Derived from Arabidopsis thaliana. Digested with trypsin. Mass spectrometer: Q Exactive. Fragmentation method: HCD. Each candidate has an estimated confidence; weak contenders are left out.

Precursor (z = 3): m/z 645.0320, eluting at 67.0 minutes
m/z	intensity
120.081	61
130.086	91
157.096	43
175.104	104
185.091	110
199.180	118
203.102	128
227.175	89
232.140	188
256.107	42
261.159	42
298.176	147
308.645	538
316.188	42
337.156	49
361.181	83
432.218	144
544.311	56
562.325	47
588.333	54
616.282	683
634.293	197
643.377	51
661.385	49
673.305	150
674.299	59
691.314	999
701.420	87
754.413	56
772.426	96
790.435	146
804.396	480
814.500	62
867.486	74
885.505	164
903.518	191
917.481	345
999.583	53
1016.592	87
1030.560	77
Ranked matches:
  TTLFVVELILIGW(+15.99)AEGR (0.90)
Modified residues: oxidation on W13
Molecular formula: C91H145N21O25
Error: +1.1 ppm
Explained intensity: 90%
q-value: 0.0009
Labelled peaks: 691.314 -> y6, 616.282 -> y5-18, 308.645 -> y5-18^2, 804.396 -> y7, 917.481 -> y8, 634.293 -> y5, 903.518 -> b8, 232.140 -> y2, 885.505 -> b8-18, 673.305 -> y6-18, 298.176 -> b3-18, 790.435 -> b7, 432.218 -> y4, 203.102 -> b2, 199.180 -> internal-LI-28, 185.091 -> b2-18, 175.104 -> a2, 772.426 -> b7-18, 227.175 -> internal-LI, 1016.592 -> b9, 361.181 -> y3, 1030.560 -> y9, 120.081 -> imm(F), 544.311 -> b5-18, 643.377 -> b6-18, 661.385 -> b6, 337.156 -> y6-18^2, 562.325 -> b5, 261.159 -> internal-LF, 316.188 -> b3